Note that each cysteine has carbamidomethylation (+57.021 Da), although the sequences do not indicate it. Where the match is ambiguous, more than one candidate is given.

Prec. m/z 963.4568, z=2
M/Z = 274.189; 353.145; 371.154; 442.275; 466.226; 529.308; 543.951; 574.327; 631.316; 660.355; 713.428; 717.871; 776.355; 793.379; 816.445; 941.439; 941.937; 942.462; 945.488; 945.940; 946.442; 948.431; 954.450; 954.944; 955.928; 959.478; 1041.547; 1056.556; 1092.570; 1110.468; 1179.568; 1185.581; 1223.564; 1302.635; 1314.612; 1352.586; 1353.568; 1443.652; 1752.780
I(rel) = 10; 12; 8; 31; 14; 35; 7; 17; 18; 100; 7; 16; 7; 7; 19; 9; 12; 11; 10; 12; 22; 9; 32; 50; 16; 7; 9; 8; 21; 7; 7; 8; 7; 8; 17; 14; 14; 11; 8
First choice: GMSSEDARFELEQATVR
Certainty: 0.99
Calculated monoisotopic mass: 1924.8949 Da; Precursor error: +2.2 ppm; Explained intensity: 48%; Bond coverage: 8 of 16; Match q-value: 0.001; Precursor neutral mass: 1924.899 Da
Peak labels: 274.189 -> y_2 | 574.327 -> y_5 | 660.355 -> y_11^2 | 717.871 -> y_12^2 | 776.355 -> b_14^2 | 816.445 -> y_7 | 945.488 -> y_8 | 954.450 -> p-H2O^2 | 954.944 -> p-NH3^2 | 1092.570 -> y_9 | 1110.468 -> b_10 | 1352.586 -> b_12

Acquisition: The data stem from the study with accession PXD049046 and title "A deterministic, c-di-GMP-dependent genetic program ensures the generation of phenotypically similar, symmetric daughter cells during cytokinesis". Taxon: Myxococcus xanthus. Sample details: material: cells; treatment: biotin 100 µM and cephalexin 35 µg/ml; time: 4 h; medium: 1% CTT liquid medium; extract: streptavidin enrichment of biotinylated proteins, on-bead tryptic digest. The digest was prepared with trypsin. Data were collected with HCD fragmentation on Orbitrap Exploris 480.